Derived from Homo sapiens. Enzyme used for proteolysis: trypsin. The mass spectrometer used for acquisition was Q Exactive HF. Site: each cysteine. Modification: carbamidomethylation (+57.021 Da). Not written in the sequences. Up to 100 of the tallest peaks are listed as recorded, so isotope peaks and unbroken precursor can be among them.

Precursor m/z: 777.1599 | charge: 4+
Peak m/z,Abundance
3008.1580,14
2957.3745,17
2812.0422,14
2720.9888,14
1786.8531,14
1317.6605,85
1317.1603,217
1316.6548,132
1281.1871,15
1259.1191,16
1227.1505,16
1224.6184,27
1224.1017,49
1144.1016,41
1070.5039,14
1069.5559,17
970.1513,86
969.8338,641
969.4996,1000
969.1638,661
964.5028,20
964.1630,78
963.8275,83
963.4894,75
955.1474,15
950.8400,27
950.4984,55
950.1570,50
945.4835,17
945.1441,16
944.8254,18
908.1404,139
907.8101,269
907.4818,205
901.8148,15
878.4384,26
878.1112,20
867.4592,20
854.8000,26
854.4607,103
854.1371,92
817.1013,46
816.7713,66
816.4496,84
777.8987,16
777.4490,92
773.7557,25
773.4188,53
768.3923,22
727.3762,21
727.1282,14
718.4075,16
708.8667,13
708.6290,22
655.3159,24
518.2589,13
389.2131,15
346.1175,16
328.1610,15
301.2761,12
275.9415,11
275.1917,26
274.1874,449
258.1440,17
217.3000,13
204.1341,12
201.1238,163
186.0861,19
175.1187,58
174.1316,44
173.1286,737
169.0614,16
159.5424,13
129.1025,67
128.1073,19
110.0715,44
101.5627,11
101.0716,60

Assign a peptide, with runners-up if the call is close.
TVGQCLETTAQRVPEREALVVLHEDVR
Estimated confidence: very strong

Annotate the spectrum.
969.4996,y25+++ isotope
173.1286,a2
969.1638,y25+++
969.8338,y25+++ 2nd isotope
274.1874,y2
907.8101,y23+++ isotope
907.4818,y23+++
201.1238,b2
908.1404,y23+++ 2nd isotope
854.1371,y22+++
816.4496,y21+++
101.0716,imm Q
175.1187,y1
950.4984,y24+++ isotope
773.4188,y20+++
950.1570,y24+++
174.1316,a2 isotope
110.0715,imm H
950.8400,y24+++ 2nd isotope
275.1917,y2 isotope
773.7557,y20+++ isotope
655.3159,y5
768.3923,y6
727.3762,y25++++ isotope
867.4592,y7
186.0861,internal GQ
944.8254,b25+++
258.1440,b3
718.4075,y12++
346.1175,internal GQC
328.1610,y5++
389.2131,y3
727.1282,y25++++
518.2589,y4